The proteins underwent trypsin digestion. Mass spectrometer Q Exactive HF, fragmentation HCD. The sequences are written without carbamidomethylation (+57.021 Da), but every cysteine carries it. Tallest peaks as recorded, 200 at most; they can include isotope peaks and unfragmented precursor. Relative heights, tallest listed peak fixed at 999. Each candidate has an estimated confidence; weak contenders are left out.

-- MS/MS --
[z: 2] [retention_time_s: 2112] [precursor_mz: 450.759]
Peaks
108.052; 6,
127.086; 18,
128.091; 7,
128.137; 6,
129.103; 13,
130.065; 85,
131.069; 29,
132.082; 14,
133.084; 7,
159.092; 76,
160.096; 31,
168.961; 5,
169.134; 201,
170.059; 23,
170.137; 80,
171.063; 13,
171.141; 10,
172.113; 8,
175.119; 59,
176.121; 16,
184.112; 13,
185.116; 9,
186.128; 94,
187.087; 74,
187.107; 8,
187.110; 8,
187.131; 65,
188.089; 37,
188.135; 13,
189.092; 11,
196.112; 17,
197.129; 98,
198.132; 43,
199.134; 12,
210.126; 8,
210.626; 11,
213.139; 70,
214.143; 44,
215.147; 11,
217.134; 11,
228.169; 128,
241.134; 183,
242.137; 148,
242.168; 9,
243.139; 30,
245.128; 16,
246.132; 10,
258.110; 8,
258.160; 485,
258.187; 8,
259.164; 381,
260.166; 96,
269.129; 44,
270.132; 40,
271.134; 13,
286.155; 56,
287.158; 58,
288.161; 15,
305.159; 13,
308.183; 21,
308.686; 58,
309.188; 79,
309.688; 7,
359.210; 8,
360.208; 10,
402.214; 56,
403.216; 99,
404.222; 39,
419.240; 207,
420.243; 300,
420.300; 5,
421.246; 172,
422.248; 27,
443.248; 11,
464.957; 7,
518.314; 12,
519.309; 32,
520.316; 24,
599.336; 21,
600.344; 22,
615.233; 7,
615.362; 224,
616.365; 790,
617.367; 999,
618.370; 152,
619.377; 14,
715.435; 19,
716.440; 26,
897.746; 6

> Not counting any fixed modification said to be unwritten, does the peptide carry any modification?
No, none to report.

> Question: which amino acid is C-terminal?
R (arginine).

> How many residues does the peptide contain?
7 residues long.

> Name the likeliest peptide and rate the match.
#1 WVPVPFR (prob. 0.95)

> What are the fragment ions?
y1	175.119
y3	419.240
y4	518.314
y5	615.362
y5(2+)	308.183
b2	286.155
y2-NH3	305.159
y3-NH3	402.214
a2	258.160
immonium W	159.092
y1 iso1	176.121

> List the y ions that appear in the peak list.
y1, y3, y4 and y5.

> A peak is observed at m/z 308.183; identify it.
You are looking at y5(2+) at m/z 308.183, which corresponds to the last 5 residues (PVPFR), charge 2+.